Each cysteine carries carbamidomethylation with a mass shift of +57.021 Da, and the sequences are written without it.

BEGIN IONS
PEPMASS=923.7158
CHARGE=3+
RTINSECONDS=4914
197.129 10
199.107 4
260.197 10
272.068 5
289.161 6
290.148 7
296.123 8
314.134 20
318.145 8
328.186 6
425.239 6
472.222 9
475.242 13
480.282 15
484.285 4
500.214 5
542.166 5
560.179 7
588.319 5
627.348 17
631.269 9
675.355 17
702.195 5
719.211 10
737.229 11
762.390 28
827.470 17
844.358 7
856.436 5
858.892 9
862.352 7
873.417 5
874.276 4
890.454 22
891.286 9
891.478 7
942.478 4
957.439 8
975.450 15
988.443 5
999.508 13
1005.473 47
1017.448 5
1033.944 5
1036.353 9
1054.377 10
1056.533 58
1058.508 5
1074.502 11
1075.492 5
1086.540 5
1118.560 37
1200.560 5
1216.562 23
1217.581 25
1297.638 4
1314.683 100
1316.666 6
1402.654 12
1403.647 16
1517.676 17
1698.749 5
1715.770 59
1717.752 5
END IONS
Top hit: QCSNSCPGYPTDWCGGDSLFGYLK
Conf.: high, 99%
Other candidates: nothing close
Mods: only the fixed ones | Formula: C119H169N31O40S3 | Mass error: -1.8 ppm | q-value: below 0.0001 | Source protein: WSC domain-containing protein (SMACR_00754, A0A8S9A0Q8) | Neutral mass: 2768.126 Da | Stretches of unproven order: Q1-C6, P7-Y9, P10-T11, S18-L19, G21-Y22, L23-K24
Ions assigned: {"y2": 260.197, "b2-NH3": 272.068, "internal-PTD-H2O": 296.123, "internal-PTD": 314.134, "internal-PGY": 318.145, "y4": 480.282, "internal-PTDW": 500.214, "b5-NH3": 560.179, "y5": 627.348, "internal-PGYPTD": 631.269, "b6-H2O": 719.211, "b6": 737.229, "y7": 827.470, "b8-NH3": 874.276, "y8": 942.478, "y9": 999.508, "b9-H2O": 1036.353, "b9": 1054.377, "y10": 1056.533, "y11": 1216.562, "y12": 1402.654, "y12 M+1": 1403.647, "y13": 1517.676, "y15-NH3": 1698.749, "y15": 1715.770}
Likely co-fragmented peptide: VLDM[Oxidation]QDGSIVAM[Oxidation]TETGDVKQNLPVIDQSSLWNR, 4+, precursor 923.70. Ions: y2 289.161, b3 328.186, y3 475.242, y5 675.355, y6 762.390, b9 975.450, y8 1005.473, y9 1118.560, y11 1314.683

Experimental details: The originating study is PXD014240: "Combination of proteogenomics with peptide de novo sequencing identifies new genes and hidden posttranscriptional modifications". This sample is of Sordaria macrospora origin. Sample conditions: strain: R19027 (wild type); genotype: wild type; genome: PRJNA391581; material: mycelium; time: 7 days; medium: BMM liquid medium; method: trypsin digestion, pH 8. Proteolytic enzyme: trypsin.